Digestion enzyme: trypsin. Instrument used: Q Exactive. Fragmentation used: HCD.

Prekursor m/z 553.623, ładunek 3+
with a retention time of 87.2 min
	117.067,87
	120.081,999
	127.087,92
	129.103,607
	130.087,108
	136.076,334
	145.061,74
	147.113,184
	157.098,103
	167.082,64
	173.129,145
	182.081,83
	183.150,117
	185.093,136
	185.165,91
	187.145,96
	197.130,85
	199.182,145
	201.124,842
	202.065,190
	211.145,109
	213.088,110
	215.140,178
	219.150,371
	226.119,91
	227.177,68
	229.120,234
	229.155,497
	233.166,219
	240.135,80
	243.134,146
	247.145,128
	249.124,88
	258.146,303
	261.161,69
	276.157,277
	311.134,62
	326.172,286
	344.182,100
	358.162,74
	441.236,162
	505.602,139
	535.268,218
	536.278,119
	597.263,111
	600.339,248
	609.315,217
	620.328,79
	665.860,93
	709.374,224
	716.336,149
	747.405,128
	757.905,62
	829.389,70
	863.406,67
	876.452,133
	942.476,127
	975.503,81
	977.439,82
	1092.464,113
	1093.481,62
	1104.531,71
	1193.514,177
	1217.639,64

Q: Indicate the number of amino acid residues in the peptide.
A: 15 residues in total.

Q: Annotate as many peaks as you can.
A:
y(1)-H2O	129.10
y(2)-H2O	258.15
y(2)	276.16
y(12)²⁺	709.37
y(10)²⁺	609.32
y(1)	147.11
y(13)³⁺	505.60
y(1)-NH3	130.09
y(11)²⁺	665.86
a(2)	117.07
y(8)	975.50
b(2)	145.06
y(9)	1104.53
y(10)	1217.64
b(4)-H2O	311.13
y(13)²⁺	757.91

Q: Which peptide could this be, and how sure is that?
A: SGPSILESMRPLDEK (0.99)